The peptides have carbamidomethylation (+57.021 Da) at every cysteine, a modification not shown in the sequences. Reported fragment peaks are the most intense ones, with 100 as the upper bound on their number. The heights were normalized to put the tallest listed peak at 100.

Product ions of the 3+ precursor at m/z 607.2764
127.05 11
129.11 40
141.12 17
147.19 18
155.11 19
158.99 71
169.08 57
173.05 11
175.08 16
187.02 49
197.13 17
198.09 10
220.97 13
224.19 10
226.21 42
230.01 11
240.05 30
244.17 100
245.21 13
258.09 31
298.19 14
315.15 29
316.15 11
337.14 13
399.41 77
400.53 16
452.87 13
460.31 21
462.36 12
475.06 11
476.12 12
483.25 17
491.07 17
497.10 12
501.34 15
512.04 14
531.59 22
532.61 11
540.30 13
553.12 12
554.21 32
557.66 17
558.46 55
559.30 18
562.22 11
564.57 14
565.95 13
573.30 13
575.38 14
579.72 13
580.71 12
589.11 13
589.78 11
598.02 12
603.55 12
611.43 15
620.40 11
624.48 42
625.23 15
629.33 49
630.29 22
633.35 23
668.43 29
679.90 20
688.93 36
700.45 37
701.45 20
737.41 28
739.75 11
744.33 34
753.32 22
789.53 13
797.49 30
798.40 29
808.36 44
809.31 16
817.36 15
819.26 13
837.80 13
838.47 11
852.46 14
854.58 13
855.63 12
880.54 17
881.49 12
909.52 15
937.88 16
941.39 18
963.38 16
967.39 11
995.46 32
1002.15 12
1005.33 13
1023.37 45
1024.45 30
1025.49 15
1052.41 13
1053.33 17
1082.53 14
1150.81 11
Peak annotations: no ion series assigned
Peptide: no reliable match

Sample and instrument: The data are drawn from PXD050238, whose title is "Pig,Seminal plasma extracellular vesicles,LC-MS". Sample organism: Sus scrofa domesticus. Conditions of this sample: strain: Yorkshire; material: seminal plasma extracellular vesicles; extract: ultracentrifugation-isolated vesicles, urea lysis, FASP trypsin digest. The digesting enzyme was trypsin. The peptide ions were fragmented by HCD; the mass spectrometer was Orbitrap Fusion. Fragment tolerance: 0.5 m/z.